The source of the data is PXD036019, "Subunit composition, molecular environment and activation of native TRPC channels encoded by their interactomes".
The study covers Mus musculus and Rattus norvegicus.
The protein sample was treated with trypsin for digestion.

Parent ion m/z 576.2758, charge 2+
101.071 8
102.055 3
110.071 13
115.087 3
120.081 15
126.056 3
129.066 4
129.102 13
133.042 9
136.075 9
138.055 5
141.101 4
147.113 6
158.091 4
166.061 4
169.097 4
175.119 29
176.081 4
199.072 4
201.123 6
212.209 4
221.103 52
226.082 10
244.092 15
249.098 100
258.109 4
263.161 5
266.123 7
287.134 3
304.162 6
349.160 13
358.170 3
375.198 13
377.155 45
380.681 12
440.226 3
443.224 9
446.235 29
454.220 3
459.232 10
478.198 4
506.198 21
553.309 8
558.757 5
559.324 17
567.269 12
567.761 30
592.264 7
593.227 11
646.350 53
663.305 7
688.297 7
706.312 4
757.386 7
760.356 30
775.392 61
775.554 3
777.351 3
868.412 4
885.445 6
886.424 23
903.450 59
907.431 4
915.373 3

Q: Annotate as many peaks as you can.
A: imm Q at 101.071; imm E at 102.055; imm H at 110.071; y1-NH3 at 158.091; y1 at 175.119; int SL at 201.123; a2 at 221.103; b2 at 249.098; int QE at 258.109; int HQ at 266.123; y2-NH3 at 287.134; y2 at 304.162; a3 at 349.160; y3-NH3 at 358.170; y3 at 375.198; b3 at 377.155; y8-H2O 2+ at 443.224; y4 at 446.235; a4 at 478.198; b4 at 506.198; y5 at 559.324; precursor-H2O 2+ at 567.269; precursor-NH3 2+ at 567.761; b5 at 593.227; y6 at 646.350; b6-H2O at 688.297; b6 at 706.312; y7-H2O at 757.386; y7 at 775.392; b7 at 777.351; y8-H2O at 885.445; y8-NH3 at 886.424; y8 at 903.450

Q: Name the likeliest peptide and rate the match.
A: (pyro)-QHQESLAAER
P(correct): 0.99

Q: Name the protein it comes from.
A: FH1/FH2 domain-containing protein 3 (Fhod3, Q76LL6, Mus musculus), residues 599 to 608 (other genes whose proteins hold it: 1).

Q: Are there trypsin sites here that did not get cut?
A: Missed sites: 0.

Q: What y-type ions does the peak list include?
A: y1, y2, y3, y4, y5, y6, y7 and y8.